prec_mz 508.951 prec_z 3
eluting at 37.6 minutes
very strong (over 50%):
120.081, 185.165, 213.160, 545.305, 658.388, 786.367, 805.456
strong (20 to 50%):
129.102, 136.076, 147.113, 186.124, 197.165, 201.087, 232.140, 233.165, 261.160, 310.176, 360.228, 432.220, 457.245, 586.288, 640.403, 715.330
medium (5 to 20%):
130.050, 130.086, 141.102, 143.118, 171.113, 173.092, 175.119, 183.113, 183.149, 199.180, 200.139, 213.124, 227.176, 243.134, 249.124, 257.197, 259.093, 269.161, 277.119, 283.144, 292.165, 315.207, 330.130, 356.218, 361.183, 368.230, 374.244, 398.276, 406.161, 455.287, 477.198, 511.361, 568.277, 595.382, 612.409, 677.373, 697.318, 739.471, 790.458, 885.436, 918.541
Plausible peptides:
- [Carbamidomethyl]-KVILEVAEEFYK, 65%
- K[Carbamidomethyl]VILEVAEEFYK, 25%
Protein: Pyruvate flavodoxin/ferredoxin oxidoreductase domain protein (Cthe_2392, A3DI15)
Protein positions: 234-245
Measured neutral mass: 1523.831 Da
Fragment matches, taking the likeliest candidate: 147.11 = y1; 310.18 = y2; 457.25 = y3; 586.29 = y4; 715.33 = y5; 786.37 = y6; 885.44 = y7; 186.12 = b1; 398.28 = b3; 511.36 = b4; 640.40 = b5; 739.47 = b6; 129.10 = y1-H2O; 130.09 = y1-NH3; 292.17 = y2-H2O; 568.28 = y4-H2O; 697.32 = y5-H2O; 257.20 = a2; 612.41 = a5; 330.13 = int. AEE; 356.22 = int. ILE; 406.16 = int. EEF; 455.29 = int. VILE; 477.20 = int. AEEF; 120.08 = Imm-F; 136.08 = Imm-Y

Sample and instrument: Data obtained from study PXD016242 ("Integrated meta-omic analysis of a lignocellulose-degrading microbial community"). Sample details: organism: SEM1b microbial consortium (Ruminiclostridium thermocellum, Coprothermobacter proteolyticus, Methanothermobacter thermautotrophicus and others); material: cells from culture; medium: spruce cellulose medium; time: 38 h. The proteins were cleaved with trypsin. Fragmentation was carried out by HCD, with Q Exactive as the instrument.